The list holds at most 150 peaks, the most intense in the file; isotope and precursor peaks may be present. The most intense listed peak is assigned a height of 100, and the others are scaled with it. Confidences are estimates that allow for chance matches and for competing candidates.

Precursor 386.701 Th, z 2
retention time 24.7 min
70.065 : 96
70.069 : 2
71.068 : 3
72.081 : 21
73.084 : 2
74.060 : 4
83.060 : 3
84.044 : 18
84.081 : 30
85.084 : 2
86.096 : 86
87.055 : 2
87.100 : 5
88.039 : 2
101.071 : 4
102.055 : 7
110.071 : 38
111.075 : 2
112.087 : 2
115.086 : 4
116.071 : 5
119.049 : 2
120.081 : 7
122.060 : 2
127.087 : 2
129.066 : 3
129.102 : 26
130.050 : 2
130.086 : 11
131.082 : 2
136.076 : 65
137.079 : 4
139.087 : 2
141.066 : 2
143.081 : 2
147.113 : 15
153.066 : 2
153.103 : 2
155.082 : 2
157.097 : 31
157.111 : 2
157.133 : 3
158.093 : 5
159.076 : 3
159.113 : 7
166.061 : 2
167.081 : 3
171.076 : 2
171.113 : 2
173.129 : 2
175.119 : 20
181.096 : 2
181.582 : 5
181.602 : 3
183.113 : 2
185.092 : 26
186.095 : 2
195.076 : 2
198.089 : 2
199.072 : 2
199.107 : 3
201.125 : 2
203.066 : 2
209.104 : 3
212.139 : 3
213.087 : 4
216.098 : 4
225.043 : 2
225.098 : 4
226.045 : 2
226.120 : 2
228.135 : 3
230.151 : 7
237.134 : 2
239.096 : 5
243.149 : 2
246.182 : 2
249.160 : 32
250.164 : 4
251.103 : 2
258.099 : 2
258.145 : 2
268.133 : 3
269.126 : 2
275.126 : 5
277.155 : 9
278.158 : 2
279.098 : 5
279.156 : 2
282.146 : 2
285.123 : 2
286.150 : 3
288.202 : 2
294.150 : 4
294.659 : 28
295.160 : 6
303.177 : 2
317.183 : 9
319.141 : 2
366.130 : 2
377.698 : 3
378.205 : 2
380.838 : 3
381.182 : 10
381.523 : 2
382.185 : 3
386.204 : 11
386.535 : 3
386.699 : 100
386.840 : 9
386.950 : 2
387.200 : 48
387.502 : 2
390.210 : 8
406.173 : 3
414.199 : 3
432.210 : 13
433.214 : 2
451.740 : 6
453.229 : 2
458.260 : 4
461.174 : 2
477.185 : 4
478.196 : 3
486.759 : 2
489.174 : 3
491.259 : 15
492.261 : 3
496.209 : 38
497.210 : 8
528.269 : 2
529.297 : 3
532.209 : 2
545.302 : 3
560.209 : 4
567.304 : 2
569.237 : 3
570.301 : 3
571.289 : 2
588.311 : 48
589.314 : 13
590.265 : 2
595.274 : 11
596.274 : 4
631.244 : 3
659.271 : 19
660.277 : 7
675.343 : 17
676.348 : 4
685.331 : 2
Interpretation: PSPTSQR
ID confidence: high, 98%
Elemental formula: C31H53N11O12 | Calculated mass: 771.3875 Da | Matched intensity: 41% | Bonds covered: 6 of 6 | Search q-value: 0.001 | Organism: Homo sapiens | Stretches of unproven order: none
Annotation:
prec(2+): 386.699
imm(P): 70.065
y5: 588.311
prec(2+) 13C: 387.200
a2: 157.097
y5(2+): 294.659
b2: 185.092
y1: 175.119
imm(Q-17): 84.044
y6: 675.343
y4: 491.259
y5 13C: 589.314
y3: 390.210
y5(2+) 13C: 295.160
y1-17: 158.093
imm(Q): 101.071
imm(T): 74.060
y6 13C: 676.348
int(PTSQ): 414.199
imm(P) 13C: 71.068
y2-17: 286.150
b2-18: 167.081
y5-18: 570.301
prec-18(2+): 377.698
y4 13C: 492.261
b2 13C: 186.095
y5-17: 571.289
imm(R-17): 112.087
y2: 303.177
b3: 282.146

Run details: In terms of species, the sample is from Homo sapiens. Recorded for this sample: material: sural nerve tissue, fresh frozen; extract: RIPA buffer then 8 M urea, Bullet Blender; dose: 10000 µg tissue. Proteins were digested with trypsin. Instrument = Orbitrap Eclipse; fragmentation = HCD.